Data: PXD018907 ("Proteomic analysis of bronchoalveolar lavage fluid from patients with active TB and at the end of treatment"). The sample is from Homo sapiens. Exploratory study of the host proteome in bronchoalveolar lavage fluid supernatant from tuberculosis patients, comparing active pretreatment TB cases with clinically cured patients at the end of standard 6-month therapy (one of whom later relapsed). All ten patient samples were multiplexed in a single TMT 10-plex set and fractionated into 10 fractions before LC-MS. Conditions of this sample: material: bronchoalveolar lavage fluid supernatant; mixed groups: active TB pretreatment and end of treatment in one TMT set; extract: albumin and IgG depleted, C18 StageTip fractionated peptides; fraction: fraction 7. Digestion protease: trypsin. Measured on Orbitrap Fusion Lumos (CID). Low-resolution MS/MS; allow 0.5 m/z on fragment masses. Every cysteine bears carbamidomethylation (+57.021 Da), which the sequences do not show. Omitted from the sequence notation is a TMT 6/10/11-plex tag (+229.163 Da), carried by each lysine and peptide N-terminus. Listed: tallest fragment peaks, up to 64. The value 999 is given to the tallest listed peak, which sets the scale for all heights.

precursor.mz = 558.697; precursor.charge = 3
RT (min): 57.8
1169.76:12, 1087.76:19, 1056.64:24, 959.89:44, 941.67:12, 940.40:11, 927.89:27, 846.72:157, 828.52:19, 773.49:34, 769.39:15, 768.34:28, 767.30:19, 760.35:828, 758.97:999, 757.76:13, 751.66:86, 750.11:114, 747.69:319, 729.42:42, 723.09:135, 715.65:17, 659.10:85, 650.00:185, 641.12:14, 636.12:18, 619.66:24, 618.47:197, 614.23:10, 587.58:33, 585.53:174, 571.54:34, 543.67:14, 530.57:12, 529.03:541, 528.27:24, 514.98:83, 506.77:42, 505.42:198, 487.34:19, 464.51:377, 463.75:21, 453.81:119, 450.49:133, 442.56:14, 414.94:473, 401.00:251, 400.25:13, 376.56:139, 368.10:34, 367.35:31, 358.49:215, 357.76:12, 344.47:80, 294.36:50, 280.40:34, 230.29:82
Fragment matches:
| m/z | ion |
|---|---|
| 376.56 | y1 +K |
| 505.42 | y2 +E |
| 618.47 | y3 +I |
| 747.69 | y4 +E |
| 846.72 | y5 +V |
| 959.89 | y6 +L |
| 587.58 | b1 +K |
| 294.36 | b1^2 |
| 414.94 | b3^2 +QL |
| 927.89 | b4 +V |
| 464.51 | b4^2 |
| 1056.64 | b5 +E |
| 529.03 | b5^2 |
| 585.53 | b6^2 +I |
| 650.00 | b7^2 +E |
| 358.49 | y1-18 or b2^2 |
| 619.66 | y3 M+1 |
Matches:
1. KQLVEIEK	very strong, 99%
Molecular formula: C68[13C]12H139N14[15N]3O20
Share of listed intensity explained: 47%
Backbone bonds with an ion: 7 of 7
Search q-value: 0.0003